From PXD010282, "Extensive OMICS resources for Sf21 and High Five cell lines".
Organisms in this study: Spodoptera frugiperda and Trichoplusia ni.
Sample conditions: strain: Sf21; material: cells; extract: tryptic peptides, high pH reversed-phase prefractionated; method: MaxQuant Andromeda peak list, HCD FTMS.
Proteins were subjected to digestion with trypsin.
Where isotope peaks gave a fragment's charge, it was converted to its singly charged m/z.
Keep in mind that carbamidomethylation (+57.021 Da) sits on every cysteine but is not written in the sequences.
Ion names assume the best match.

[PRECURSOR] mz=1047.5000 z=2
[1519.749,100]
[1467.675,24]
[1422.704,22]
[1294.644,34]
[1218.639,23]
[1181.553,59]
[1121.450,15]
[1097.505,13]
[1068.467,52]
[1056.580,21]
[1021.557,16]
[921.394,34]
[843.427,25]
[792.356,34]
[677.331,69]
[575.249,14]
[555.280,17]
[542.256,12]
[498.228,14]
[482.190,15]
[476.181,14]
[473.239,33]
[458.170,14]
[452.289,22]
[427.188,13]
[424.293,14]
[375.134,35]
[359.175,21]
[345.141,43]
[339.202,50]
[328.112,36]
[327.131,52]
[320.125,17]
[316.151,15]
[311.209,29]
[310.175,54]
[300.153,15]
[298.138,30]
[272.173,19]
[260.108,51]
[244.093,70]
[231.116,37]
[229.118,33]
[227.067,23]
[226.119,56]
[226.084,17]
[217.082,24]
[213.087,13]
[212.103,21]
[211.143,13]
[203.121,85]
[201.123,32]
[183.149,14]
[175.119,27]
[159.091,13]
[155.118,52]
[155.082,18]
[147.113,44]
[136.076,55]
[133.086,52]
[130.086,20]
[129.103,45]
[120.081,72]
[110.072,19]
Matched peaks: 1519.749 [y13], 203.121 [a2], 120.081 [F immonium], 244.093 [internal QD], 677.331 [y5], 1181.553 [y9], 226.119 [internal PGA], 136.076 [Y immonium], 310.175 [y2], 327.131 [internal QDT-H2O], 1068.467 [y8], 260.108 [internal MQ], 339.202 [internal PGAI], 129.103 [y1-H2O], 147.113 [y1], 345.141 [internal QDT], 231.116 [b2], 375.134 [internal MQD], 792.356 [y6], 1294.644 [y10], 921.394 [y7], 473.239 [y3], 217.082 [internal DT], 1422.704 [y12], 452.289 [internal PGAIL], 359.175 [b3], 130.086 [y1-NH3], 155.082 [internal PG], 320.125 [internal DGF], 476.181 [internal MQDT], 575.249 [b5]
Peptide matches:
1) VMQDTPGAILFEDGFYYK, probability 0.99
Explained intensity: 65%
Bond coverage: 13 of 17
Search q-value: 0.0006
Precursor neutral mass: 2092.985 Da